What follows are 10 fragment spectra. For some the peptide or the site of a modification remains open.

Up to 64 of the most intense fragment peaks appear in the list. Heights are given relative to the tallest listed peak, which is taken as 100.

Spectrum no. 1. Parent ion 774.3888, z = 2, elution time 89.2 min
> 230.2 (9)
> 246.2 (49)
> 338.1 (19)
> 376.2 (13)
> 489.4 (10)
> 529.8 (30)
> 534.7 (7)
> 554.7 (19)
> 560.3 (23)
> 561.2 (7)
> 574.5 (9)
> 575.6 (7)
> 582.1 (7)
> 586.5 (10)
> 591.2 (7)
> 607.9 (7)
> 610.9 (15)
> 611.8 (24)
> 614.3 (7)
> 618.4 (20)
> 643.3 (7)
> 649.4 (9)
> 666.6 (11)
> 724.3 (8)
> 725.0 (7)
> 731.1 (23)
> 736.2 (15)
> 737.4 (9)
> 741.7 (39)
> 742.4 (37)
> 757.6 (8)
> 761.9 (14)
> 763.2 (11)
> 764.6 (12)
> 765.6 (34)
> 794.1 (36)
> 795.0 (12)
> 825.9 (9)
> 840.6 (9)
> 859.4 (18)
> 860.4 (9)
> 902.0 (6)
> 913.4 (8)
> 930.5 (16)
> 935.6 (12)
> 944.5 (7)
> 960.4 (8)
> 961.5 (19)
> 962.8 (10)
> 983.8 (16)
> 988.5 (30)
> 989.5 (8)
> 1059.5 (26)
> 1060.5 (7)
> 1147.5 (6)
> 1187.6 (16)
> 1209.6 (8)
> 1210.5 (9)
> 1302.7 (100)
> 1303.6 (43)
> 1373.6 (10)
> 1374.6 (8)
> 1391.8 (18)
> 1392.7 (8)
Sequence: [TMT6plex]-MQELQEAQN[Deamidated]AR
Probability correct: 0.98
Molecular formula: C60[13C]4H107N18[15N]O23S
Marked peaks: y2 246.2, y5 560.3, y8 930.5, b3 618.4, b5 859.4, b6 988.5, b9 1302.7, b10 1373.6, y8-NH3 913.4, a6 960.4, y4 or b2 489.4, y9 or b7 1059.5, y10 or b8 1187.6, precursor-H2O^2 765.6, y5 iso1 561.2, b5 iso1 860.4, b6 iso1 989.5, b9 iso1 1303.6, b10 iso1 1374.6

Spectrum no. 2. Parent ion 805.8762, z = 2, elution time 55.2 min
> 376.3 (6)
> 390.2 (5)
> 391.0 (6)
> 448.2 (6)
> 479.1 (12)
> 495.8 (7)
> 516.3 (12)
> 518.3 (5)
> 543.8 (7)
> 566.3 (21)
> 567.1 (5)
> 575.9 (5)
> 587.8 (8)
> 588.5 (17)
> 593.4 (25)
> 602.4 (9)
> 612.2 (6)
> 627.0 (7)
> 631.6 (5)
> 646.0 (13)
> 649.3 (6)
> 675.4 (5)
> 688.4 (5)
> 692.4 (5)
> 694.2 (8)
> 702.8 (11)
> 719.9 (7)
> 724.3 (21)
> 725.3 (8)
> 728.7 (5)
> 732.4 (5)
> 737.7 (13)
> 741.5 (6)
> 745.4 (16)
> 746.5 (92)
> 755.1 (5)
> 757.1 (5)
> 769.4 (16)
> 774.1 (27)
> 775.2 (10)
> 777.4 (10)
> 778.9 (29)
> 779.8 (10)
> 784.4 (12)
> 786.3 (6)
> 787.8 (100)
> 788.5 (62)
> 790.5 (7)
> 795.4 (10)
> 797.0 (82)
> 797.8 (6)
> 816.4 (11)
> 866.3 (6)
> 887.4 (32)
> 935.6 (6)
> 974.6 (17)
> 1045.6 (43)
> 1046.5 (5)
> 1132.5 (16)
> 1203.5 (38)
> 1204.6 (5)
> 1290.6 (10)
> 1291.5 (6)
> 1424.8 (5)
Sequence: [TMT6plex]-GQTN[Deamidated]NAASASASNST
Probability correct: 0.50
Could also be: [TMT6plex]-GQTNN[Deamidated]AASASASNST - 0.45
Marked peaks (best match): y5 479.1, y6 566.3, y8 724.3, y9 795.4, y10 866.3, b3 516.3, b5 745.4, b6 816.4, b7 887.4, b8 974.6, b9 1045.6, b10 1132.5, b11 1203.5, b12 1290.6, y4-H2O 390.2, y9-H2O 777.4, a6 788.5, precursor-H2O^2 797.0, y8 iso1 725.3, b9 iso1 1046.5, b11 iso1 1204.6, b12 iso1 1291.5

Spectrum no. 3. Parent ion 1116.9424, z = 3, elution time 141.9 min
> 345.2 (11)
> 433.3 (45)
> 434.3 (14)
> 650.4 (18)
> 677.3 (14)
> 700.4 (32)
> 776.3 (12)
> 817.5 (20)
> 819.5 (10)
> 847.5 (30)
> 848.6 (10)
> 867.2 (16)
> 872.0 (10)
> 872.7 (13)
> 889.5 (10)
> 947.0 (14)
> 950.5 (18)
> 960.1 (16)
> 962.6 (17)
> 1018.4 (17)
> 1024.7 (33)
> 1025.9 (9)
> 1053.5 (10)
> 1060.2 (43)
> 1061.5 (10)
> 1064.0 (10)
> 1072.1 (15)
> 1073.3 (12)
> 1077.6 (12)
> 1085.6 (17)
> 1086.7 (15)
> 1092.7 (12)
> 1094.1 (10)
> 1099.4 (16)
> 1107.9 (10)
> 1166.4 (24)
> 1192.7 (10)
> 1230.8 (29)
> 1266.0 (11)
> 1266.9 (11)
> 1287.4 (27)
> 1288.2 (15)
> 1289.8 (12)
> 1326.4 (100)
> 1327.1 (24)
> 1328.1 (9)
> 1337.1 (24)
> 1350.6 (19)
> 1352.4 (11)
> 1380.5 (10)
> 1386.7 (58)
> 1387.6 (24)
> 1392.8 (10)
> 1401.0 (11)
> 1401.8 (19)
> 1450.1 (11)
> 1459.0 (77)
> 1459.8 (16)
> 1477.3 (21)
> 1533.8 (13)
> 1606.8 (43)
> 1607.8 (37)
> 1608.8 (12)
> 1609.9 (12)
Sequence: [TMT6plex]-SGFEPASLK[TMT6plex]EEVGEEAIVELVEN[Deamidated]GK[TMT6plex]
Probability correct: 0.98
Molecular formula: C140[13C]12H245N30[15N]3O50
Marked peaks: y2 433.3, y4 677.3, y5 776.3, y6 889.5, y19^2 1266.0, y21^2 1350.6, b4 650.4, b11^2 817.5, b12^2 867.2, b14^2 960.1, b15^2 1024.7, b16^2 1060.2, b20^2 1287.4, b21^2 1337.1, b23^2 1459.0, y7 or b8 1018.4, y17^2 or b18^2 1166.4, y9 or b19^2 1230.8, y2 iso1 434.3

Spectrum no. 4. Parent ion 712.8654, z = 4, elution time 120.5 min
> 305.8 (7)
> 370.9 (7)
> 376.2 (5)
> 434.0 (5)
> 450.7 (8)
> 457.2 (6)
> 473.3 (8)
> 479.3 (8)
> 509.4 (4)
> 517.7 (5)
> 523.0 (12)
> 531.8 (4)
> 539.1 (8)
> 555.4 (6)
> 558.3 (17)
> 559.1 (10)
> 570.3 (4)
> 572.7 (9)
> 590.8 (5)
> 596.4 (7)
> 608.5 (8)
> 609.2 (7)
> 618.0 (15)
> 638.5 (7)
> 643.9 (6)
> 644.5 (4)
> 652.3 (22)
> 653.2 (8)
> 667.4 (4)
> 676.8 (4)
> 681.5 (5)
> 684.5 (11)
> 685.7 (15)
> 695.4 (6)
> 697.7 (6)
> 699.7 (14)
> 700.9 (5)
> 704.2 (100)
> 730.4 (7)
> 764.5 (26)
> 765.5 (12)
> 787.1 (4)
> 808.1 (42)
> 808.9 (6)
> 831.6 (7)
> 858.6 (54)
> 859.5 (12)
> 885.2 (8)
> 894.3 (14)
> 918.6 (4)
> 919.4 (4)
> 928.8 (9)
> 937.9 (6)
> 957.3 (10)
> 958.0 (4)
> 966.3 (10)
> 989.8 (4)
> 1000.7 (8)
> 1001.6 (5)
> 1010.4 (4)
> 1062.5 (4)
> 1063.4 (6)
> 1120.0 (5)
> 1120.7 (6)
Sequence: [TMT6plex]-LNIC[Carbamidomethyl]TSGSATSC[Carbamidomethyl]EEC[Carbamidomethyl]LLIHPK[TMT6plex]
Probability correct: 0.99
Molecular formula: C114[13C]8H204N30[15N]2O39S3
Marked peaks: y1 376.2, y2 473.3, y9^2 684.5, y10^2 764.5, y11^2 808.1, y12^2 858.6, y12^3 572.7, y13^2 894.3, y15^2 966.3, b2 457.2, b3 570.3, b4 730.4, b5 831.6, b6 918.6, b8 1062.5, b10^2 618.0, b17^2 1063.4, b18^2 1120.0, y16-H2O^2 1000.7, b11-H2O^2 652.3

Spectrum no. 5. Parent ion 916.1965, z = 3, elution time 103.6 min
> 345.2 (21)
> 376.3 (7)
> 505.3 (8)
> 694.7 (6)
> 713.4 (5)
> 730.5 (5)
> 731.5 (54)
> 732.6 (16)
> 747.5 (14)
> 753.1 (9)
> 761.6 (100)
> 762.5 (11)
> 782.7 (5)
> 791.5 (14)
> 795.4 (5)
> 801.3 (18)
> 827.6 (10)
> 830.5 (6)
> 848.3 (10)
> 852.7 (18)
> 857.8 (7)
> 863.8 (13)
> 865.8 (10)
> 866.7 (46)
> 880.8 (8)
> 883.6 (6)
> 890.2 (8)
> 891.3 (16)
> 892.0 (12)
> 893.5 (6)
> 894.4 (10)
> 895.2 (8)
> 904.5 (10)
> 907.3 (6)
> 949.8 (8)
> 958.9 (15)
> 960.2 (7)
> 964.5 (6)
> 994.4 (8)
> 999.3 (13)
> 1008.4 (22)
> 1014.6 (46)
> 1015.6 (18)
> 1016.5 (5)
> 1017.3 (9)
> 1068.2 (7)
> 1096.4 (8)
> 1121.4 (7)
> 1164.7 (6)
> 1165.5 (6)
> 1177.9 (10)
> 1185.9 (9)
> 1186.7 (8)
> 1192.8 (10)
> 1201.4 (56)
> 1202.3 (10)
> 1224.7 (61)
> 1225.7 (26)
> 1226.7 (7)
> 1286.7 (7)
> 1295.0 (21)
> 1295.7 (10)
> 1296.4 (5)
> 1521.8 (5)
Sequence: [TMT6plex]-DPLSANHSLK[TMT6plex]PLPSVPEEK[TMT6plex] picked at isotope +1
Probability correct: 0.99
Molecular formula: C115[13C]12H208N27[15N]3O36
Marked peaks: y1 376.3, y2 505.3, y4 731.5, y5 830.5, y7 1014.6, y9 1224.7, y10^2 791.5, y11^2 848.3, y12^2 892.0, y13^2 960.2, y14^2 1017.3, y16^2 1096.4, y18^2 1201.4, b1 345.2, b6 827.6, b7 964.5, b9 1164.7, b10 1521.8, b10^2 761.6, b12^2 866.7, b14^2 958.9, b17^2 1121.4, b18^2 1185.9, y10-H2O^2 782.7, b12-H2O^2 857.8, b14-H2O^2 949.8, b15-H2O^2 999.3, b15^2 or y14-H2O^2 1008.4, y4 iso1 732.6, y7 iso1 1015.6, y9 iso1 1225.7

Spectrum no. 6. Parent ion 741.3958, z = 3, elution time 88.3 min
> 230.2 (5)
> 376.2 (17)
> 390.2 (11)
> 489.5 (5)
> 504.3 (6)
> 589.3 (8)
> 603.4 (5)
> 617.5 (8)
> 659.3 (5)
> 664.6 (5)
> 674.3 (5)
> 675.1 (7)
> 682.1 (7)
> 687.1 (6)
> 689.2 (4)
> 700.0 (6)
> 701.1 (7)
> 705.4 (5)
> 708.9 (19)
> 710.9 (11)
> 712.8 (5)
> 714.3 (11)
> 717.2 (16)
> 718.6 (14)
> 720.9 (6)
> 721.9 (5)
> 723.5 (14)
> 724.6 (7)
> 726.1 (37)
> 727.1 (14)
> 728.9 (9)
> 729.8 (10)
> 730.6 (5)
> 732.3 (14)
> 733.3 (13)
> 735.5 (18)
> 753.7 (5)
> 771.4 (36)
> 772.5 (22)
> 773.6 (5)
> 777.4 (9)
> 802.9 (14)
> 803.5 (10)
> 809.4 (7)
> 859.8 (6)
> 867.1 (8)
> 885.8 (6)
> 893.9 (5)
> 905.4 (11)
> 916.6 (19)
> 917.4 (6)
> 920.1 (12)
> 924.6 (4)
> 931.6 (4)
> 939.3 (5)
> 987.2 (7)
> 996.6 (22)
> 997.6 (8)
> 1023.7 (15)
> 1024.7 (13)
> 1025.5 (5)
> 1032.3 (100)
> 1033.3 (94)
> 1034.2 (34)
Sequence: [TMT6plex]-C[Carbamidomethyl]NIC[Carbamidomethyl]GAQFNRPANLK[TMT6plex] picked at isotope +1
Probability correct: 0.98
Molecular formula: C89[13C]8H159N27[15N]2O26S2
Marked peaks: y1 376.2, y2 489.5, y3 603.4, y4 674.3, y5 771.4, y12^2 802.9, y14^2 916.6, b1 390.2, b2 504.3, b4 777.4, b6 905.4, b10^2 726.1, b13^2 867.1, a3 589.3, b10-NH3^2 or b10-H2O^2 717.2, y5 iso1 772.5

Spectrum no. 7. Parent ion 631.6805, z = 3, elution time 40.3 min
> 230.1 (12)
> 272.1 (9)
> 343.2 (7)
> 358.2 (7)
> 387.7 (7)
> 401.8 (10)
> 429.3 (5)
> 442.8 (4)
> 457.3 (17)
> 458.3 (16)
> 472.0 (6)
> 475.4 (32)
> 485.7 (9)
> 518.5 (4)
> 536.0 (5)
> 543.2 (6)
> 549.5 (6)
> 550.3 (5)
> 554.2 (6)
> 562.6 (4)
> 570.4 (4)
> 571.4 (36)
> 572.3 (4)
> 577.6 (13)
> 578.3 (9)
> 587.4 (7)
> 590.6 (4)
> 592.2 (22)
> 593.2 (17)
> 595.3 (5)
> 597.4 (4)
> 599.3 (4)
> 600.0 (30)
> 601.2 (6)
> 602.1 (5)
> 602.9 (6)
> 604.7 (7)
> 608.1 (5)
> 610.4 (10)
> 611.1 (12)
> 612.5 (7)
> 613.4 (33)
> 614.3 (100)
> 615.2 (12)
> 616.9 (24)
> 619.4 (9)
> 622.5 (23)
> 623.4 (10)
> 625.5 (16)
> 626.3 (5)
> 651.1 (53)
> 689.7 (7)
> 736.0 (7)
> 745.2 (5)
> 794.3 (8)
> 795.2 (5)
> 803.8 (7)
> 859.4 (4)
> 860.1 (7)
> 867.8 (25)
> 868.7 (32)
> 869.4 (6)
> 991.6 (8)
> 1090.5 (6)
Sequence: [TMT6plex]-QK[TMT6plex]SPAQSDSTTQR picked at isotope +1
Probability correct: 0.99
Molecular formula: C72[13C]8H136N22[15N]2O28
Marked peaks: y5 592.2, y7 794.3, y10 1090.5, b1 358.2, b3^2 401.8, b5^2 485.7, b8^2 651.1, b10^2 745.2, b12^2 859.4, precursor-H2O^3 625.5, y7 iso1 795.2

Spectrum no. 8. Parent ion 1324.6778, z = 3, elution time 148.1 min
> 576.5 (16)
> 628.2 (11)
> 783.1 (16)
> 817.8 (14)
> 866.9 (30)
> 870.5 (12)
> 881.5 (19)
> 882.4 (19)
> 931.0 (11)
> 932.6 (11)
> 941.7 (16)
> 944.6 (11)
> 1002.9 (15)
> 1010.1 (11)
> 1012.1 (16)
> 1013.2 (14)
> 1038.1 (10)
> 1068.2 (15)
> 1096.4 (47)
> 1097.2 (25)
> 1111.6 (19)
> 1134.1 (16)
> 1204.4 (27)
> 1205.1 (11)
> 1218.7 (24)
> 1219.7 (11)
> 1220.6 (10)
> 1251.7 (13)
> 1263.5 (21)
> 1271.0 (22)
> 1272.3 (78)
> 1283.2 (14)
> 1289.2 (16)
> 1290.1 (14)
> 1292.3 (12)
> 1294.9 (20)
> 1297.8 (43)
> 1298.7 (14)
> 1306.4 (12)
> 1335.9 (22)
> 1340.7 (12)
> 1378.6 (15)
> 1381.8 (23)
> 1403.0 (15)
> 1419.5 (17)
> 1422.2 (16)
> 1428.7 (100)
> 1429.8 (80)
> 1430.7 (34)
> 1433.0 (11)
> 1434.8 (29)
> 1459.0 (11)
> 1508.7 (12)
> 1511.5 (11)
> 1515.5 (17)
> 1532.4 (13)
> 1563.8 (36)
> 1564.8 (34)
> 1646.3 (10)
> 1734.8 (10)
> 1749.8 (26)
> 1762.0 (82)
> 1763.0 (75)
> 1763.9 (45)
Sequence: [TMT6plex]-QSLQALAC[Carbamidomethyl]YADISVSEGSVPESADMDVVLESLK[TMT6plex] picked at isotope +2
Probability correct: 0.70
Marked peaks: y3 576.5, y14 1762.0, y14^2 881.5, y21^2 1204.4, y26^2 1515.5, b6 870.5, b7 941.7, b12 1563.8, b14 1749.8, b17^2 1012.1, b19-H2O^2 1096.4, y17^2 or b17-H2O^2 1002.9, b12 iso1 1564.8, y14 iso1 1763.0

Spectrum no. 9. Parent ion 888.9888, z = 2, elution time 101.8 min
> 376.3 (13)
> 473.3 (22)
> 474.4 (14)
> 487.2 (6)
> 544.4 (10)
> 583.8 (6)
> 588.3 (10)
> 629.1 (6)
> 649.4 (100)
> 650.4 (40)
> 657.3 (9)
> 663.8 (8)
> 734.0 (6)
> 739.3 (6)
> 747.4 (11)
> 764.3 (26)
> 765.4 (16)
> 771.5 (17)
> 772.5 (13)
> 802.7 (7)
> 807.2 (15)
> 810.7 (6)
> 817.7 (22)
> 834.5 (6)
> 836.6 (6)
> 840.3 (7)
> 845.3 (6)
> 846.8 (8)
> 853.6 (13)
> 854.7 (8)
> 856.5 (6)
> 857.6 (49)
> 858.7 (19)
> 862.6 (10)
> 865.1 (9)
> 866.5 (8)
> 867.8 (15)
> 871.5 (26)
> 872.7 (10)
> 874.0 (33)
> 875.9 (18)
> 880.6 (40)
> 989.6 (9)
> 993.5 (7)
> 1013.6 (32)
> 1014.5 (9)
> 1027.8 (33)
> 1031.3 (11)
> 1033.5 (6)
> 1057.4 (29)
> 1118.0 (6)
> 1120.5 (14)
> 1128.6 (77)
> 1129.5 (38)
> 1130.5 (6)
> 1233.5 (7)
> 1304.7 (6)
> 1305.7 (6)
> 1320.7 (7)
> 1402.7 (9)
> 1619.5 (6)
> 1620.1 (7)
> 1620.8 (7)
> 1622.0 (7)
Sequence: [TMT6plex]-VQSLNIEN[Deamidated]GSEK[TMT6plex]
Probability correct: 0.99
Molecular formula: C70[13C]8H131N17[15N]2O27
Marked peaks: y1 376.3, y4 649.4, y5 764.3, y8 1120.5, y9 1233.5, y10 1320.7, b3 544.4, b4 657.3, b5 771.5, b7 1013.6, b8 1128.6, y5-NH3 747.4, b6-H2O 866.5, a6 856.5, y4 iso1 650.4, y5 iso1 765.4, b7 iso1 1014.5, b8 iso1 1129.5

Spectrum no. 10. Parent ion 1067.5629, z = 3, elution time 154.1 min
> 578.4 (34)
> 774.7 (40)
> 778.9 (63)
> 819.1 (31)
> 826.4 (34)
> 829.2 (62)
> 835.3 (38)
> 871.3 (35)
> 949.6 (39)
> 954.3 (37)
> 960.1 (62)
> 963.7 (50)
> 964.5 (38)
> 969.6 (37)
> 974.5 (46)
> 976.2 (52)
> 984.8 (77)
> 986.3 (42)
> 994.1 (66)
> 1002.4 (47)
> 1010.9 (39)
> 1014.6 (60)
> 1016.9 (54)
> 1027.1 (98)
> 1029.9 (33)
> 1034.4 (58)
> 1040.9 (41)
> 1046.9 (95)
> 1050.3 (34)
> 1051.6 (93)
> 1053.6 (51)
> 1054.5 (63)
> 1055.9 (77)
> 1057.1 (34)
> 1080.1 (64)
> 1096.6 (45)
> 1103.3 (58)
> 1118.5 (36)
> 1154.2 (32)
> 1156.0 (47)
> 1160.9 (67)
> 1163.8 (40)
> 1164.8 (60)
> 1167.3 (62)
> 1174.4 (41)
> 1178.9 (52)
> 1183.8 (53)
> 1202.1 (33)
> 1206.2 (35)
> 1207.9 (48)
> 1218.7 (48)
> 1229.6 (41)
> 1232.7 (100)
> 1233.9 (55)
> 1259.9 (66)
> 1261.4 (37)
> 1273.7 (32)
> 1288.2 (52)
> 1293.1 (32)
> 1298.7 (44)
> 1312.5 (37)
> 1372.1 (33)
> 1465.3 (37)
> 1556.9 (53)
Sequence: [TMT6plex]-SGLLWFWLPNIGFSSSVDETGVDSK[TMT6plex] picked at isotope +1
Probability correct: 0.75
Marked peaks: y3 578.4, y17^2 984.8, y20^2 1207.9, b8 1232.7, b11 1556.9, b18^2 1118.5

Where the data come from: The sample was taken from Homo sapiens. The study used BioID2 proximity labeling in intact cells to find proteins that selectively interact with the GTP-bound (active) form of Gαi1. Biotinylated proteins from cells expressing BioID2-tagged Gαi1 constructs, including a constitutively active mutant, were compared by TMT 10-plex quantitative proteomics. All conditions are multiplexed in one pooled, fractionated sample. For digestion, trypsin was used. Instrument: Orbitrap Fusion (fragmentation by CID). MS2 resolution: low (0.5 m/z tolerance).